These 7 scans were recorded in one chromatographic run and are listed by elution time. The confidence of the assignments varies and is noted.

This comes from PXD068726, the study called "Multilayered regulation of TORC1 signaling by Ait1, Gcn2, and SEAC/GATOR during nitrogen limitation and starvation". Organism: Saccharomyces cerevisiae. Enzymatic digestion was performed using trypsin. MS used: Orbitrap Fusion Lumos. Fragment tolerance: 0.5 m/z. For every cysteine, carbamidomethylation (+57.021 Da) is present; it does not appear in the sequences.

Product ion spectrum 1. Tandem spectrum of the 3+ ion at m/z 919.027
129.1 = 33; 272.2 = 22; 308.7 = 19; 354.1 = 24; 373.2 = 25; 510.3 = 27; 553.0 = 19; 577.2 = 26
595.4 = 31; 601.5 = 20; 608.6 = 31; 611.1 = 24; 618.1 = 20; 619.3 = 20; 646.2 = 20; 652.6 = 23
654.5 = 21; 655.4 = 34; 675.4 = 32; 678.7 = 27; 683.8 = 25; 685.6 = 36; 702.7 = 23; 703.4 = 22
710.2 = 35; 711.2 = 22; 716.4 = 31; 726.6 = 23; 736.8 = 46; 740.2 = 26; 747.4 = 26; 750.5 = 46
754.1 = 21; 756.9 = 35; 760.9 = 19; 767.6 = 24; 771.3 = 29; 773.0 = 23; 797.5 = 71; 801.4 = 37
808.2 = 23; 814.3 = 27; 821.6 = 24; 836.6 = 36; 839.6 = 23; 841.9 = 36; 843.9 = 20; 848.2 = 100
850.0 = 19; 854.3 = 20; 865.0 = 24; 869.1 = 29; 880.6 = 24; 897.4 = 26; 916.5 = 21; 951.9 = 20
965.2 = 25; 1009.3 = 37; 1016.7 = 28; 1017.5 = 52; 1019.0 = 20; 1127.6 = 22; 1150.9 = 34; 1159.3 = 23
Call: QNS(ph)SKGS(ph)DYDYNNSTHSAEHTPR
Reliability: outside chance
Alternatives: QNSS(ph)KGS(ph)DYDYNNSTHSAEHTPR (outside chance); QNS(ph)S(ph)KGSDYDYNNSTHSAEHTPR (outside chance); QNS(ph)SKGSDY(ph)DYNNSTHSAEHTPR (outside chance)
Same sequence; the site is what is uncertain.
Neutral mass: 2754.059 Da
Peak assignments for the leading candidate:
129.1 = 33 = unassigned; 272.2 = 22 = y2+; 308.7 = 19 = unassigned; 354.1 = 24 = unassigned; 373.2 = 25 = y3+; 510.3 = 27 = y4+; 553.0 = 19 = unassigned; 577.2 = 26 = unassigned
595.4 = 31 = unassigned; 601.5 = 20 = unassigned; 608.6 = 31 = unassigned; 611.1 = 24 = unassigned; 618.1 = 20 = unassigned; 619.3 = 20 = unassigned; 646.2 = 20 = unassigned; 652.6 = 23 = unassigned
654.5 = 21 = b11-H3PO4++; 655.4 = 34 = unassigned; 675.4 = 32 = unassigned; 678.7 = 27 = unassigned; 683.8 = 25 = unassigned; 685.6 = 36 = unassigned; 702.7 = 23 = unassigned; 703.4 = 22 = b11++
710.2 = 35 = y6+; 711.2 = 22 = unassigned; 716.4 = 31 = unassigned; 726.6 = 23 = unassigned; 736.8 = 46 = unassigned; 740.2 = 26 = unassigned; 747.4 = 26 = unassigned; 750.5 = 46 = unassigned
754.1 = 21 = unassigned; 756.9 = 35 = unassigned; 760.9 = 19 = unassigned; 767.6 = 24 = unassigned; 771.3 = 29 = unassigned; 773.0 = 23 = unassigned; 797.5 = 71 = y7+; 801.4 = 37 = unassigned
808.2 = 23 = unassigned; 814.3 = 27 = unassigned; 821.6 = 24 = unassigned; 836.6 = 36 = unassigned; 839.6 = 23 = unassigned; 841.9 = 36 = unassigned; 843.9 = 20 = unassigned; 848.2 = 100 = unassigned
850.0 = 19 = unassigned; 854.3 = 20 = unassigned; 865.0 = 24 = unassigned; 869.1 = 29 = unassigned; 880.6 = 24 = unassigned; 897.4 = 26 = unassigned; 916.5 = 21 = y8-H2O+; 951.9 = 20 = unassigned
965.2 = 25 = unassigned; 1009.3 = 37 = unassigned; 1016.7 = 28 = unassigned; 1017.5 = 52 = unassigned; 1019.0 = 20 = unassigned; 1127.6 = 22 = unassigned; 1150.9 = 34 = unassigned; 1159.3 = 23 = unassigned

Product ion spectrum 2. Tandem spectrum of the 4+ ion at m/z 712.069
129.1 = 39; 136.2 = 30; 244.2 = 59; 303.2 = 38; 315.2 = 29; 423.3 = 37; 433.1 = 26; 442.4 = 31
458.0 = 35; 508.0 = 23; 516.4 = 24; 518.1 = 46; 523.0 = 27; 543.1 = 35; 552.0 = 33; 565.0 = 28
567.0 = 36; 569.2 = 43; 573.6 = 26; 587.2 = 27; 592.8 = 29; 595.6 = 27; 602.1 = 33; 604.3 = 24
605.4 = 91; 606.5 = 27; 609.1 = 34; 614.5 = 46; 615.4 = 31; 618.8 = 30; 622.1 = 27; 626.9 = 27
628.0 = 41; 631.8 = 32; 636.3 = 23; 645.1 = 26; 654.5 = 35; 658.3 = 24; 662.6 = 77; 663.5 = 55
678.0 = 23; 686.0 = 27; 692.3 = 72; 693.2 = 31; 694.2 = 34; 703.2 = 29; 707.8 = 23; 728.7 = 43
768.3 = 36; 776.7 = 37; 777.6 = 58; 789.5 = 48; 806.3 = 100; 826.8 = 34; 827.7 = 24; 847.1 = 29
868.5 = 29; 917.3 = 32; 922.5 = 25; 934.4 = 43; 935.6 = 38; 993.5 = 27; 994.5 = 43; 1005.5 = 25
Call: TTHT(ph)PNRSS(ph)PLSNVTSAQNSSSQQR
Reliability: uncertain
Alternatives: T(ph)THTPNRSS(ph)PLSNVTSAQNSSSQQR (outside chance); TTHT(ph)PNRS(ph)SPLSNVTSAQNSSSQQR (outside chance); TT(ph)HTPNRSS(ph)PLSNVTSAQNSSSQQR (outside chance)
Same sequence; the site is what is uncertain.
Neutral mass: 2844.247 Da
Peak assignments for the leading candidate:
129.1 = 39 = unassigned; 136.2 = 30 = unassigned; 244.2 = 59 = unassigned; 303.2 = 38 = y2+; 315.2 = 29 = unassigned; 423.3 = 37 = unassigned; 433.1 = 26 = unassigned; 442.4 = 31 = unassigned
458.0 = 35 = unassigned; 508.0 = 23 = unassigned; 516.4 = 24 = unassigned; 518.1 = 46 = y4+; 523.0 = 27 = b9-H3PO4++; 543.1 = 35 = unassigned; 552.0 = 33 = unassigned; 565.0 = 28 = unassigned
567.0 = 36 = unassigned; 569.2 = 43 = unassigned; 573.6 = 26 = unassigned; 587.2 = 27 = y5-H2O+; 592.8 = 29 = unassigned; 595.6 = 27 = unassigned; 602.1 = 33 = unassigned; 604.3 = 24 = unassigned
605.4 = 91 = y5+; 606.5 = 27 = y5+ isotope; 609.1 = 34 = unassigned; 614.5 = 46 = b16+++; 615.4 = 31 = unassigned; 618.8 = 30 = unassigned; 622.1 = 27 = unassigned; 626.9 = 27 = unassigned
628.0 = 41 = b11-H3PO4++; 631.8 = 32 = unassigned; 636.3 = 23 = unassigned; 645.1 = 26 = unassigned; 654.5 = 35 = unassigned; 658.3 = 24 = unassigned; 662.6 = 77 = unassigned; 663.5 = 55 = unassigned
678.0 = 23 = unassigned; 686.0 = 27 = unassigned; 692.3 = 72 = y6+; 693.2 = 31 = y6+ isotope; 694.2 = 34 = unassigned; 703.2 = 29 = unassigned; 707.8 = 23 = precursor-H2O++++; 728.7 = 43 = unassigned
768.3 = 36 = unassigned; 776.7 = 37 = unassigned; 777.6 = 58 = b13++; 789.5 = 48 = unassigned; 806.3 = 100 = y7+; 826.8 = 34 = b14++; 827.7 = 24 = unassigned; 847.1 = 29 = unassigned
868.5 = 29 = b15-H2O++; 917.3 = 32 = unassigned; 922.5 = 25 = unassigned; 934.4 = 43 = y8+; 935.6 = 38 = unassigned; 993.5 = 27 = unassigned; 994.5 = 43 = unassigned; 1005.5 = 25 = y9+

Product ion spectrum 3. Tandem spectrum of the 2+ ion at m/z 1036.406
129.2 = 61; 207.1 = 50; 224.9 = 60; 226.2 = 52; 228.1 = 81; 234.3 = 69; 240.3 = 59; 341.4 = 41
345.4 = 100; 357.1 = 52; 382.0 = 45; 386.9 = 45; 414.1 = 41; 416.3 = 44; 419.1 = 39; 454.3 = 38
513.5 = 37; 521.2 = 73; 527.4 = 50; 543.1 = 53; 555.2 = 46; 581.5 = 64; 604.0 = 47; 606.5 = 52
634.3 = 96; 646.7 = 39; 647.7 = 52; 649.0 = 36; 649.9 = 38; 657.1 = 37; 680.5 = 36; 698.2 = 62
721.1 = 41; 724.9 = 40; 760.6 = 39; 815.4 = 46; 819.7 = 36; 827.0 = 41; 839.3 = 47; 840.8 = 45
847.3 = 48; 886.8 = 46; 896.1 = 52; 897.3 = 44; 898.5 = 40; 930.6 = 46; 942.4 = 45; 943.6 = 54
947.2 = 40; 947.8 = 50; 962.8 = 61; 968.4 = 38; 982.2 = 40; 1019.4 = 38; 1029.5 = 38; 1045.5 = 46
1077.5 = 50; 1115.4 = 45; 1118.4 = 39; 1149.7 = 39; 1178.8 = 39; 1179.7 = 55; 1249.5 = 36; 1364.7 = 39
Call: S(ph)SAES(ph)SNATNNNTLGTESK
Reliability: outside chance
Alternatives: SSAES(ph)S(ph)NATNNNTLGTESK (outside chance); SS(ph)AES(ph)SNATNNNTLGTESK (outside chance); S(ph)SAESS(ph)NATNNNTLGTESK (outside chance)
Same sequence; the site is what is uncertain.
Neutral mass: 2070.797 Da
Peak assignments for the leading candidate:
129.2 = 61 = unassigned; 207.1 = 50 = unassigned; 224.9 = 60 = unassigned; 226.2 = 52 = unassigned; 228.1 = 81 = b3-H3PO4+; 234.3 = 69 = y2+; 240.3 = 59 = unassigned; 341.4 = 41 = unassigned
345.4 = 100 = unassigned; 357.1 = 52 = b4-H3PO4+; 382.0 = 45 = unassigned; 386.9 = 45 = unassigned; 414.1 = 41 = unassigned; 416.3 = 44 = unassigned; 419.1 = 39 = unassigned; 454.3 = 38 = unassigned
513.5 = 37 = unassigned; 521.2 = 73 = y5+; 527.4 = 50 = unassigned; 543.1 = 53 = unassigned; 555.2 = 46 = unassigned; 581.5 = 64 = unassigned; 604.0 = 47 = unassigned; 606.5 = 52 = unassigned
634.3 = 96 = y6+; 646.7 = 39 = unassigned; 647.7 = 52 = unassigned; 649.0 = 36 = unassigned; 649.9 = 38 = unassigned; 657.1 = 37 = unassigned; 680.5 = 36 = unassigned; 698.2 = 62 = unassigned
721.1 = 41 = unassigned; 724.9 = 40 = unassigned; 760.6 = 39 = unassigned; 815.4 = 46 = unassigned; 819.7 = 36 = unassigned; 827.0 = 41 = unassigned; 839.3 = 47 = unassigned; 840.8 = 45 = unassigned
847.3 = 48 = unassigned; 886.8 = 46 = unassigned; 896.1 = 52 = unassigned; 897.3 = 44 = b9-H3PO4+; 898.5 = 40 = unassigned; 930.6 = 46 = unassigned; 942.4 = 45 = unassigned; 943.6 = 54 = unassigned
947.2 = 40 = unassigned; 947.8 = 50 = unassigned; 962.8 = 61 = unassigned; 968.4 = 38 = unassigned; 982.2 = 40 = unassigned; 1019.4 = 38 = unassigned; 1029.5 = 38 = unassigned; 1045.5 = 46 = unassigned
1077.5 = 50 = y10+; 1115.4 = 45 = unassigned; 1118.4 = 39 = unassigned; 1149.7 = 39 = unassigned; 1178.8 = 39 = unassigned; 1179.7 = 55 = unassigned; 1249.5 = 36 = y12+; 1364.7 = 39 = unassigned

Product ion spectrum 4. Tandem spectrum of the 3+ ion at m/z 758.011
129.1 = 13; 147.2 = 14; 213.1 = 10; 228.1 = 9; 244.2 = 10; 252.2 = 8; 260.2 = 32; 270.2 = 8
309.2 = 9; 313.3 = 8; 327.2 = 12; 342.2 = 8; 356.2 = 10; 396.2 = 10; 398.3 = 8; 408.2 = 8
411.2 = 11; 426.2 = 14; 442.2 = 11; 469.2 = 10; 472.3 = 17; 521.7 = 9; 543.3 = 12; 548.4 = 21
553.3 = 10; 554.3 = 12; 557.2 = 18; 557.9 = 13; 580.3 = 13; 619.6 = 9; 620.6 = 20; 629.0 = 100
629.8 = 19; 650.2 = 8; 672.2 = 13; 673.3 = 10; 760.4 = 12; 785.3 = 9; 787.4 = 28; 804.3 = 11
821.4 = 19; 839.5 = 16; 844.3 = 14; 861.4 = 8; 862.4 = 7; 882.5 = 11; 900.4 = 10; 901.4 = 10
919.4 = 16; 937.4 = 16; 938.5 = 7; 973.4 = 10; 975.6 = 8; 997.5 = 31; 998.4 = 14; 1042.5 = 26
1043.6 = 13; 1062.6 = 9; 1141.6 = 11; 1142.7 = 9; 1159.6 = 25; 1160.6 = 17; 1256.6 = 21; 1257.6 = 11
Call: SSTS(ph)VQSSATPPSNTSSNPDIK
Reliability: uncertain
Alternatives: SSTSVQS(ph)SATPPSNTSSNPDIK (outside chance); S(ph)STSVQSSATPPSNTSSNPDIK (outside chance); SSTSVQSS(ph)ATPPSNTSSNPDIK (outside chance)
Same sequence; the site is what is uncertain.
Neutral mass: 2271.011 Da
Peak assignments for the leading candidate:
129.1 = 13 = y1-H2O+; 147.2 = 14 = y1+; 213.1 = 10 = unassigned; 228.1 = 9 = unassigned; 244.2 = 10 = unassigned; 252.2 = 8 = unassigned; 260.2 = 32 = y2+; 270.2 = 8 = unassigned
309.2 = 9 = unassigned; 313.3 = 8 = unassigned; 327.2 = 12 = unassigned; 342.2 = 8 = unassigned; 356.2 = 10 = unassigned; 396.2 = 10 = unassigned; 398.3 = 8 = unassigned; 408.2 = 8 = unassigned
411.2 = 11 = unassigned; 426.2 = 14 = unassigned; 442.2 = 11 = unassigned; 469.2 = 10 = unassigned; 472.3 = 17 = y4+; 521.7 = 9 = unassigned; 543.3 = 12 = unassigned; 548.4 = 21 = b11-H2O++
553.3 = 10 = unassigned; 554.3 = 12 = unassigned; 557.2 = 18 = unassigned; 557.9 = 13 = unassigned; 580.3 = 13 = y11++; 619.6 = 9 = unassigned; 620.6 = 20 = unassigned; 629.0 = 100 = y12++
629.8 = 19 = unassigned; 650.2 = 8 = unassigned; 672.2 = 13 = unassigned; 673.3 = 10 = y6+; 760.4 = 12 = y7+; 785.3 = 9 = unassigned; 787.4 = 28 = unassigned; 804.3 = 11 = unassigned
821.4 = 19 = unassigned; 839.5 = 16 = unassigned; 844.3 = 14 = b8+; 861.4 = 8 = y8+; 862.4 = 7 = unassigned; 882.5 = 11 = unassigned; 900.4 = 10 = b19-H3PO4++; 901.4 = 10 = unassigned
919.4 = 16 = unassigned; 937.4 = 16 = unassigned; 938.5 = 7 = unassigned; 973.4 = 10 = unassigned; 975.6 = 8 = y9+; 997.5 = 31 = unassigned; 998.4 = 14 = unassigned; 1042.5 = 26 = unassigned
1043.6 = 13 = unassigned; 1062.6 = 9 = y10+; 1141.6 = 11 = y11-H2O+; 1142.7 = 9 = y11-H2O+ isotope; 1159.6 = 25 = y11+; 1160.6 = 17 = y11+ isotope; 1256.6 = 21 = y12+; 1257.6 = 11 = y12+ isotope

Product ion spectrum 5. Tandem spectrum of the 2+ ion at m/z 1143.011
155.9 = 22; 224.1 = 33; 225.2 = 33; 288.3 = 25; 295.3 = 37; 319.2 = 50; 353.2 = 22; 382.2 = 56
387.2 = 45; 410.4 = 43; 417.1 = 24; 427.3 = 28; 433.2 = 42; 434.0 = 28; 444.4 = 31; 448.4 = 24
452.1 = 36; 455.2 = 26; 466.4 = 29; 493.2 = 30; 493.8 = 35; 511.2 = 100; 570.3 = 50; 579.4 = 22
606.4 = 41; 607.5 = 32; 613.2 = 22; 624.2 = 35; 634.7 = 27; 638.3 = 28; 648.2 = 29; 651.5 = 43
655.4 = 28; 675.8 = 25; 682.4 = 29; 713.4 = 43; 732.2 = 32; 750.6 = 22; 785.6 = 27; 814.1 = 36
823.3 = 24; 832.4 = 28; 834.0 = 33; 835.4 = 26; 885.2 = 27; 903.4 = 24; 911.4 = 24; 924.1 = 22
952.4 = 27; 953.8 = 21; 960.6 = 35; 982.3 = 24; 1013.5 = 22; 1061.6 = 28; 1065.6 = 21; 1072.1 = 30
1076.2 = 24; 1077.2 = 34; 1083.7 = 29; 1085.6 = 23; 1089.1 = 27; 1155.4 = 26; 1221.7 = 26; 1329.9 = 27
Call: SANHTLTDELTTATT(ph)NTNGDK
Reliability: uncertain
Alternatives: SANHTLTDELTTAT(ph)TNTNGDK (outside chance); SANHTLTDELTTATTNT(ph)NGDK (outside chance); SANHTLTDELTT(ph)ATTNTNGDK (outside chance)
Same sequence; the site is what is uncertain.
Neutral mass: 2284.007 Da
Peak assignments for the leading candidate:
155.9 = 22 = unassigned; 224.1 = 33 = unassigned; 225.2 = 33 = unassigned; 288.3 = 25 = unassigned; 295.3 = 37 = unassigned; 319.2 = 50 = y3+; 353.2 = 22 = unassigned; 382.2 = 56 = unassigned
387.2 = 45 = unassigned; 410.4 = 43 = b4+; 417.1 = 24 = unassigned; 427.3 = 28 = unassigned; 433.2 = 42 = y4+; 434.0 = 28 = unassigned; 444.4 = 31 = unassigned; 448.4 = 24 = unassigned
452.1 = 36 = unassigned; 455.2 = 26 = unassigned; 466.4 = 29 = unassigned; 493.2 = 30 = b5-H2O+; 493.8 = 35 = unassigned; 511.2 = 100 = b5+; 570.3 = 50 = unassigned; 579.4 = 22 = unassigned
606.4 = 41 = b6-H2O+; 607.5 = 32 = unassigned; 613.2 = 22 = unassigned; 624.2 = 35 = b6+; 634.7 = 27 = unassigned; 638.3 = 28 = unassigned; 648.2 = 29 = y6+; 651.5 = 43 = unassigned
655.4 = 28 = unassigned; 675.8 = 25 = unassigned; 682.4 = 29 = unassigned; 713.4 = 43 = unassigned; 732.2 = 32 = unassigned; 750.6 = 22 = unassigned; 785.6 = 27 = unassigned; 814.1 = 36 = unassigned
823.3 = 24 = b8-NH3+; 832.4 = 28 = y8-H3PO4+; 834.0 = 33 = unassigned; 835.4 = 26 = unassigned; 885.2 = 27 = unassigned; 903.4 = 24 = y9-H3PO4+; 911.4 = 24 = unassigned; 924.1 = 22 = unassigned
952.4 = 27 = b9-NH3+; 953.8 = 21 = unassigned; 960.6 = 35 = unassigned; 982.3 = 24 = unassigned; 1013.5 = 22 = unassigned; 1061.6 = 28 = unassigned; 1065.6 = 21 = b10-NH3+; 1072.1 = 30 = unassigned
1076.2 = 24 = unassigned; 1077.2 = 34 = unassigned; 1083.7 = 29 = unassigned; 1085.6 = 23 = unassigned; 1089.1 = 27 = unassigned; 1155.4 = 26 = unassigned; 1221.7 = 26 = unassigned; 1329.9 = 27 = unassigned

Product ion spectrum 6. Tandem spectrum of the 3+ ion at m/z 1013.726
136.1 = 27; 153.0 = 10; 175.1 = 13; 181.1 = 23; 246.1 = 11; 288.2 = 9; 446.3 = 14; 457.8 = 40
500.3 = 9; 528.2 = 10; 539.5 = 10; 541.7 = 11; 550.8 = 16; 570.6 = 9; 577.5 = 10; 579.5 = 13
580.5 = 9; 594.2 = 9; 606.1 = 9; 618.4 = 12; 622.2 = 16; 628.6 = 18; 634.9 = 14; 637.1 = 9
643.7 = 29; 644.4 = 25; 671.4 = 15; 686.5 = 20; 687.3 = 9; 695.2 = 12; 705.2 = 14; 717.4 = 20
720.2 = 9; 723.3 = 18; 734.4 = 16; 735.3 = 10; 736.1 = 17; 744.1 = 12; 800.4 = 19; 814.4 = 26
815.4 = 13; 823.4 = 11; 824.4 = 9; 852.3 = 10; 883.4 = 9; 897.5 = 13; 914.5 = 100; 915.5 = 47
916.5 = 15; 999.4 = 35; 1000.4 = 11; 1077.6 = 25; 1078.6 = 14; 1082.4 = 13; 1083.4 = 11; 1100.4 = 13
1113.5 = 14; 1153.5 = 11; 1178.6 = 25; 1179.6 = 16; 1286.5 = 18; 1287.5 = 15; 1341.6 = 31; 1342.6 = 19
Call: ES(ph)VHNHSDGDDVDIPMDDS(ph)PVNEEAR
Reliability: uncertain
Alternatives: ESVHNHS(ph)DGDDVDIPMDDS(ph)PVNEEAR (uncertain)
Same sequence; the site is what is uncertain.
Species: Saccharomyces cerevisiae; Neutral mass: 3038.156 Da
Peak assignments for the leading candidate:
136.1 = 27 = unassigned; 153.0 = 10 = unassigned; 175.1 = 13 = y1+; 181.1 = 23 = unassigned; 246.1 = 11 = y2+; 288.2 = 9 = unassigned; 446.3 = 14 = unassigned; 457.8 = 40 = unassigned
500.3 = 9 = unassigned; 528.2 = 10 = unassigned; 539.5 = 10 = unassigned; 541.7 = 11 = unassigned; 550.8 = 16 = unassigned; 570.6 = 9 = unassigned; 577.5 = 10 = unassigned; 579.5 = 13 = unassigned
580.5 = 9 = unassigned; 594.2 = 9 = unassigned; 606.1 = 9 = unassigned; 618.4 = 12 = y5+; 622.2 = 16 = unassigned; 628.6 = 18 = unassigned; 634.9 = 14 = unassigned; 637.1 = 9 = unassigned
643.7 = 29 = unassigned; 644.4 = 25 = unassigned; 671.4 = 15 = unassigned; 686.5 = 20 = b6-H3PO4+; 687.3 = 9 = b6-H3PO4+ isotope; 695.2 = 12 = unassigned; 705.2 = 14 = unassigned; 717.4 = 20 = y6+
720.2 = 9 = unassigned; 723.3 = 18 = unassigned; 734.4 = 16 = unassigned; 735.3 = 10 = unassigned; 736.1 = 17 = unassigned; 744.1 = 12 = unassigned; 800.4 = 19 = b15-H3PO4++; 814.4 = 26 = y7+
815.4 = 13 = y7+ isotope; 823.4 = 11 = unassigned; 824.4 = 9 = unassigned; 852.3 = 10 = unassigned; 883.4 = 9 = unassigned; 897.5 = 13 = unassigned; 914.5 = 100 = b16++; 915.5 = 47 = unassigned
916.5 = 15 = unassigned; 999.4 = 35 = y17++; 1000.4 = 11 = unassigned; 1077.6 = 25 = unassigned; 1078.6 = 14 = unassigned; 1082.4 = 13 = unassigned; 1083.4 = 11 = unassigned; 1100.4 = 13 = unassigned
1113.5 = 14 = y10-H3PO4+ or b19++; 1153.5 = 11 = unassigned; 1178.6 = 25 = unassigned; 1179.6 = 16 = unassigned; 1286.5 = 18 = unassigned; 1287.5 = 15 = unassigned; 1341.6 = 31 = y12-H3PO4+; 1342.6 = 19 = unassigned

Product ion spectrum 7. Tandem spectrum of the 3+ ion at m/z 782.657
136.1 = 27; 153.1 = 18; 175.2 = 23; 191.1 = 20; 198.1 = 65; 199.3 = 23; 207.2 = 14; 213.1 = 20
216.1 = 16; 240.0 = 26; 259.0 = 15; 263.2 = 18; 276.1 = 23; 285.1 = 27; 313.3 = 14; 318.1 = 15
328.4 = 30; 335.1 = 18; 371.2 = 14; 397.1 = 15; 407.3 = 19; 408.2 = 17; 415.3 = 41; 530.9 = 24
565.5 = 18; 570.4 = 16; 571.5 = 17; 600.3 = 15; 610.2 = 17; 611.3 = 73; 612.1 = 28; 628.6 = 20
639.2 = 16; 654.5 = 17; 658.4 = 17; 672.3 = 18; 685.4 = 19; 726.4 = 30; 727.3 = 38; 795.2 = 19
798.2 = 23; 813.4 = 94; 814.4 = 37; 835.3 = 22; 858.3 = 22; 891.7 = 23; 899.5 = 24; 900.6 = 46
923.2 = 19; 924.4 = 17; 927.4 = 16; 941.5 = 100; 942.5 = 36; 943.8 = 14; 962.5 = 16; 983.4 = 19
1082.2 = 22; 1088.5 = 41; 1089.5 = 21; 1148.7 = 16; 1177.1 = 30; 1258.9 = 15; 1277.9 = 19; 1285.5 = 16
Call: GSAFS(ph)PDDSVSQFQSDGFMTR
Reliability: uncertain
Alternatives: GSAFSPDDS(ph)VSQFQSDGFMTR (outside chance); GSAFSPDDSVS(ph)QFQSDGFMTR (outside chance)
Same sequence; the site is what is uncertain.
Species: Saccharomyces cerevisiae; Neutral mass: 2344.949 Da
Peak assignments for the leading candidate:
136.1 = 27 = unassigned; 153.1 = 18 = unassigned; 175.2 = 23 = y1+; 191.1 = 20 = unassigned; 198.1 = 65 = b3-H2O+; 199.3 = 23 = unassigned; 207.2 = 14 = unassigned; 213.1 = 20 = unassigned
216.1 = 16 = b3+; 240.0 = 26 = unassigned; 259.0 = 15 = unassigned; 263.2 = 18 = unassigned; 276.1 = 23 = y2+; 285.1 = 27 = unassigned; 313.3 = 14 = unassigned; 318.1 = 15 = unassigned
328.4 = 30 = unassigned; 335.1 = 18 = unassigned; 371.2 = 14 = unassigned; 397.1 = 15 = unassigned; 407.3 = 19 = y3+; 408.2 = 17 = unassigned; 415.3 = 41 = unassigned; 530.9 = 24 = unassigned
565.5 = 18 = unassigned; 570.4 = 16 = unassigned; 571.5 = 17 = unassigned; 600.3 = 15 = unassigned; 610.2 = 17 = unassigned; 611.3 = 73 = y5+; 612.1 = 28 = y5+ isotope; 628.6 = 20 = unassigned
639.2 = 16 = unassigned; 654.5 = 17 = b13-H3PO4++; 658.4 = 17 = unassigned; 672.3 = 18 = unassigned; 685.4 = 19 = unassigned; 726.4 = 30 = y6+; 727.3 = 38 = unassigned; 795.2 = 19 = unassigned
798.2 = 23 = unassigned; 813.4 = 94 = y7+; 814.4 = 37 = y7+ isotope; 835.3 = 22 = unassigned; 858.3 = 22 = unassigned; 891.7 = 23 = unassigned; 899.5 = 24 = unassigned; 900.6 = 46 = unassigned
923.2 = 19 = unassigned; 924.4 = 17 = unassigned; 927.4 = 16 = unassigned; 941.5 = 100 = y8+; 942.5 = 36 = y8+ isotope; 943.8 = 14 = unassigned; 962.5 = 16 = unassigned; 983.4 = 19 = unassigned
1082.2 = 22 = unassigned; 1088.5 = 41 = y9+; 1089.5 = 21 = y9+ isotope; 1148.7 = 16 = unassigned; 1177.1 = 30 = unassigned; 1258.9 = 15 = unassigned; 1277.9 = 19 = unassigned; 1285.5 = 16 = unassigned